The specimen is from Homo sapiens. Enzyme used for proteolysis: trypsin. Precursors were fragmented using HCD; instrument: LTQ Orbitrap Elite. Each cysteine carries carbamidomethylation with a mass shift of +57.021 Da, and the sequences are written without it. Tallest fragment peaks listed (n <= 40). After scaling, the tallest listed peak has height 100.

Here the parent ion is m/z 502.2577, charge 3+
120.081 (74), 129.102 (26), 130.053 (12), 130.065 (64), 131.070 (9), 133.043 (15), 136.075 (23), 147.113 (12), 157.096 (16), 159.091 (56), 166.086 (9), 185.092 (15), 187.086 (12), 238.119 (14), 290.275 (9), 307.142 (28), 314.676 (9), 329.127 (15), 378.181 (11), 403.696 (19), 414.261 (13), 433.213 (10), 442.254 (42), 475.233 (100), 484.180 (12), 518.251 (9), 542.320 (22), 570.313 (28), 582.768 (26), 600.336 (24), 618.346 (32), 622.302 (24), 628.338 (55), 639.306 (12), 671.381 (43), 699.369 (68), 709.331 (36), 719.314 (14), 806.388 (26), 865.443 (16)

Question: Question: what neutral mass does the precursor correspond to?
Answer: Taking the proton mass 1.00728 off the m/z and then multiplying by 3 gives 1503.751 Da.

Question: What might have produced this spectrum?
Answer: RWVWAPSFPACK (prob. 99%)

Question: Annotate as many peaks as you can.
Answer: immonium F (120.081) | y1-H2O (129.102) | immonium C(cam) (133.043) | y1 (147.113) | int PS-CO (157.096) | immonium W (159.091) | int PS (185.092) | y4(2+) (238.119) | y2 (307.142) | b4(2+) (314.676) | int PAC (329.127) | y3 (378.181) | y7(2+) (403.696) | a3 (414.261) | b3 (442.254) | y4 (475.233) | a4 (600.336) | y5 (622.302) | b4 (628.338) | a5 (671.381) | b5 (699.369) | y6 (709.331) | y7 (806.388) | b7-H2O (865.443)